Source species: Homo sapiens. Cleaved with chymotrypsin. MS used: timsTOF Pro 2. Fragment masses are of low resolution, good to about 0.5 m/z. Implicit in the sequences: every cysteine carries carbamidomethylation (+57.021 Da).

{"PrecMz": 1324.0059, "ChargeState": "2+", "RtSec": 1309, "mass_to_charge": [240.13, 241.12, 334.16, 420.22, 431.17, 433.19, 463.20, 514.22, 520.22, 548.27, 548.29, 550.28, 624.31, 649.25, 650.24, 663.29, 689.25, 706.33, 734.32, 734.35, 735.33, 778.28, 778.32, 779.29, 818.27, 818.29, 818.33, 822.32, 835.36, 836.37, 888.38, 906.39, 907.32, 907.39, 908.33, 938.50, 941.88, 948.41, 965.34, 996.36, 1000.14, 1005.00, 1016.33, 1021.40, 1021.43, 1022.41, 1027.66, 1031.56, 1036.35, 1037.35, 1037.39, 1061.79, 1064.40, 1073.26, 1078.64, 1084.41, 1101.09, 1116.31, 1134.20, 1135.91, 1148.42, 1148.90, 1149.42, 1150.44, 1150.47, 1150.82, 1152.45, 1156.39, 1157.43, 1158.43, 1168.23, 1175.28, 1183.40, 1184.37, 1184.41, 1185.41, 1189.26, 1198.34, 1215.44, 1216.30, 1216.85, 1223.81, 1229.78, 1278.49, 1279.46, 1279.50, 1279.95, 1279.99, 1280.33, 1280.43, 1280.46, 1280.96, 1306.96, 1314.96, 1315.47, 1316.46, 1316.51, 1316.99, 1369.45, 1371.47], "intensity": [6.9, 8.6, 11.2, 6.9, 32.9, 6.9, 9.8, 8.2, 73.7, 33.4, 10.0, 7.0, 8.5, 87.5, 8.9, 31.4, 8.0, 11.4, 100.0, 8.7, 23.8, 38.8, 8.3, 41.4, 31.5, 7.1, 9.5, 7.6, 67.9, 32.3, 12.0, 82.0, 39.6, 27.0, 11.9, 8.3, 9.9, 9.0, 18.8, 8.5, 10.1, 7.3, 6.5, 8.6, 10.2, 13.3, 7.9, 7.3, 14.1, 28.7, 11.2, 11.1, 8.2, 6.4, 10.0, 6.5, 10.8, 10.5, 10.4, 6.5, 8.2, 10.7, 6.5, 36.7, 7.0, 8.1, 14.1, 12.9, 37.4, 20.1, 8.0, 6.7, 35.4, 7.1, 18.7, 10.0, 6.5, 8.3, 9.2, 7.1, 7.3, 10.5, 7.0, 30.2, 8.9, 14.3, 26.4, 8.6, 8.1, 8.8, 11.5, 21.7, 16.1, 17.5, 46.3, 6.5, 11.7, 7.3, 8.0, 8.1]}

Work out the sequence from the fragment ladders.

The precursor sits at m/z 1324.0059 with charge 2+, so the neutral mass is 2645.997 Da.

y-ion ladder, read starting at the C-terminus, from H2O plus a proton (19.018):
y? 334.16: +315.14 = possibly E + W
y? 463.20: +129.04 = E
y? 520.22: +57.02 = G
y? 649.25: +129.03 = E
y? 778.28: +129.03 = E
y? 1036.35: +258.07 = possibly E + E
y? 1183.40: +147.05 = F
y? 1369.45: +186.05 = possibly W, or A + D, or E + G, or S + V
End of the y ladder to MH+: 1277.55 = an unassigned stretch

b series | from N-terminus | start H+ (1.007):
b? 420.22: +419.21 = an unassigned stretch
b? 548.27: +128.05 = K/Q
b? 663.29: +115.02 = D
b? 734.32: +71.03 = A
b? 835.36: +101.04 = T
b? 906.39: +71.03 = A
b? 1021.43: +115.04 = D
b? 1150.44: +129.01 = E
b? 1278.49: +128.05 = K/Q

So far the sequence reads <419.21>(K/Q)DATADE(K/Q)<186.05>F<258.07>EEGE<315.14>, with masses in place of the unread parts.

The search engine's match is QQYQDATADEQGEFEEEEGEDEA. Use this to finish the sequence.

- QQY: calculated 419.180, observed 419.21
- GE: calculated 186.064, observed 186.05
- EE: calculated 258.085, observed 258.07
- DEA: calculated 315.107, observed 315.14
The peptide's calculated mass is 2646.000 Da.

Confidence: confident, 99%
Fragment ions: 240.13 (b2-NH3), 334.16 (y3), 420.22 (b3), 463.20 (y4), 520.22 (y5), 548.27 (b4), 649.25 (y6), 650.24 (y6 M+1), 663.29 (b5), 706.33 (a6), 734.32 (b6), 778.28 (y7), 818.27 (b7-NH3), 835.36 (b7), 836.37 (b7 M+1), 888.38 (b8-H2O), 906.39 (b8), 1021.43 (b9), 1036.35 (y9), 1150.44 (b10), 1183.40 (y10), 1184.37 (y10 M+1), 1278.49 (b11), 1279.46 (b11 M+1), 1315.47 (precursor-H2O^2+), 1369.45 (y12)